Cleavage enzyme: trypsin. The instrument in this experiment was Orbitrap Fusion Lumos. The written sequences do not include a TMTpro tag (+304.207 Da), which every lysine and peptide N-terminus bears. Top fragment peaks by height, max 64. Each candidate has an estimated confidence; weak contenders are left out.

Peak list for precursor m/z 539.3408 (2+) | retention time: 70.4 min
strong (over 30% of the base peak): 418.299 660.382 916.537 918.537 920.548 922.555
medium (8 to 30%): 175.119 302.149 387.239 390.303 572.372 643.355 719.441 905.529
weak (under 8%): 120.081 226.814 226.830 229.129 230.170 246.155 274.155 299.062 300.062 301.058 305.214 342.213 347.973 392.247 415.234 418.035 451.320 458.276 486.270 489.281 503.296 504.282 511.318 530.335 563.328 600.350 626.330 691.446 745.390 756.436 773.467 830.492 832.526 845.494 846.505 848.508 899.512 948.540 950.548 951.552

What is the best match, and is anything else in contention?
LPGFIAR
Confidence: 99%

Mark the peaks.
  175.119 y1 +R
  246.155 y2 +A
  563.328 y5 +GFI
  660.382 y6 +P
  418.299 b1 +L
  572.372 b3 +PG
  719.441 b4 +F
  832.526 b5 +I
  229.129 y2-NH3
  342.213 y3-NH3
  489.281 y4-NH3
  643.355 y6-NH3
  390.303 a1
  691.446 a4
  530.335 parent-H2O++
  302.149 internal PGF
  415.234 internal PGFI
  486.270 internal PGFIA
  120.081 imm. F
  305.214 cleaved tag

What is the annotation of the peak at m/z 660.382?
m/z 660.382 represents y6, namely the last 6 residues (PGFIAR), charge 1+.

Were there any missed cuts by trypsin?
Zero.

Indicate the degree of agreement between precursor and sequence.
Computed m/z 539.3406, giving +0.3 ppm error.